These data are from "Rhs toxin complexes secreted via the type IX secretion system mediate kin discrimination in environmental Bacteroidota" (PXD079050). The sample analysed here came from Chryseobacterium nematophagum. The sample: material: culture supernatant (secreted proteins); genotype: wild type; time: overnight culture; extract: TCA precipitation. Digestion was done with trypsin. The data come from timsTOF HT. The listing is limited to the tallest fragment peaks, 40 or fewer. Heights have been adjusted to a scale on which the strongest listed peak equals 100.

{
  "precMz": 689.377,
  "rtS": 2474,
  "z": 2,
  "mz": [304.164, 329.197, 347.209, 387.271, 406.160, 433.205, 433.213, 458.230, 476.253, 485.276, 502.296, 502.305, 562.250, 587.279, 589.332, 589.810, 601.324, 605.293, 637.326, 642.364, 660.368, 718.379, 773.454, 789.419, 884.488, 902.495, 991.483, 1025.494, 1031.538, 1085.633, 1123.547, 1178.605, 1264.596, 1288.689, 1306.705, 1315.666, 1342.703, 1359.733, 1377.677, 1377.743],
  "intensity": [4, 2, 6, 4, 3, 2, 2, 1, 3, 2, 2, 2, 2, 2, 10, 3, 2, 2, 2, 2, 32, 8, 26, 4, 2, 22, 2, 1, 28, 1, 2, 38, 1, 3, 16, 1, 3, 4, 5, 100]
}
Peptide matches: {"AKFEQ[Deamidated]LASDLVR": "99%"}
Modified residues: deamidation on Q5
Theoretical neutral mass: 1376.7300 Da
Intensity explained: 90%
Cleavages seen: 9 of 11
Protein: Chaperone protein DnaK (dnaK, A0A3M7LBM4)
Protein positions: 297-308
Organism: Chryseobacterium nematophagum
Observed mass: 1376.739 Da
Order not fixed by the main ion series: L10-R12
Ion assignments:
b3-H2O 329.197
b3 347.209
y3 387.271
int(FEQ[Deamidated]) 406.160
b4 476.253
y4-NH3 485.276
y4 502.296
b5-H2O 587.279
y5 589.332
y10 2+ 589.810
b5 605.293
y6-H2O 642.364
y6 660.368
b6 718.379
y7 773.454
b7 789.419
y8-H2O 884.488
y8 902.495
b9 991.483
y9 1031.538
y10 1178.605
y11-H2O 1288.689
y11 1306.705
precursor 1377.743